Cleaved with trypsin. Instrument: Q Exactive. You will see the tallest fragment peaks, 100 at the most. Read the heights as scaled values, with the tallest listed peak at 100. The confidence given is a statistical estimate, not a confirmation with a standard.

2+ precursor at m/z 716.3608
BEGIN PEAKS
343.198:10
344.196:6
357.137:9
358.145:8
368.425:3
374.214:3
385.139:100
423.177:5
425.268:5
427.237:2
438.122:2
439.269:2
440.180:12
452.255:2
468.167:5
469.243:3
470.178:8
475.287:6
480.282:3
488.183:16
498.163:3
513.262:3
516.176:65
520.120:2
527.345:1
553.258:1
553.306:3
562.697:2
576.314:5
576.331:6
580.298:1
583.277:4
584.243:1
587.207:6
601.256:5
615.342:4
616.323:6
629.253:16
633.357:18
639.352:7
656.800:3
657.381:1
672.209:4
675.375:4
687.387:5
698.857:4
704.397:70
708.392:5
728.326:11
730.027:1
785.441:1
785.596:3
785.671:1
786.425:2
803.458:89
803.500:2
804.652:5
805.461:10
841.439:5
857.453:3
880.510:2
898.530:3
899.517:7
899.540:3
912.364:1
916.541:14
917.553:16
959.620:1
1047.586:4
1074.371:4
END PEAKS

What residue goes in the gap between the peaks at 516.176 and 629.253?
The spacing of 113.077 matches leucine or isoleucine (L/I), whose residue mass is 113.084.

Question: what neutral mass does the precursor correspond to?
Multiplying (m/z − 1.00728) by 2 gives a neutral mass of 1430.707 Da.

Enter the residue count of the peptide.
Its length is 14 residues.

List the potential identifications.
1. [Gln->pyro-Glu]-QSDAMIVAGTLTNK 99%

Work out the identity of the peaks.
343.198 int. AGTL | 344.196 y3-H2O | 357.137 a4 | 385.139 b4 | 475.287 y4 | 488.183 a5 | 498.163 b5-H2O | 516.176 b5 | 576.331 y5 | 615.342 y6-H2O | 616.323 y6-NH3 | 629.253 b6 | 633.357 y6 | 704.397 y7 | 728.326 b7 | 785.441 y8-H2O | 786.425 y8-NH3 | 803.458 y8 | 898.530 y9-H2O | 899.517 y9-NH3 | 899.540 y9-H2O 13C | 916.541 y9 | 1047.586 y10

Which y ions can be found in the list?
y4, y5, y6, y7, y8, y9 and y10.

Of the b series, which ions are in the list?
b4, b5, b6 and b7.

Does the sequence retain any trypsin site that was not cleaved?
Missed cleavages: none.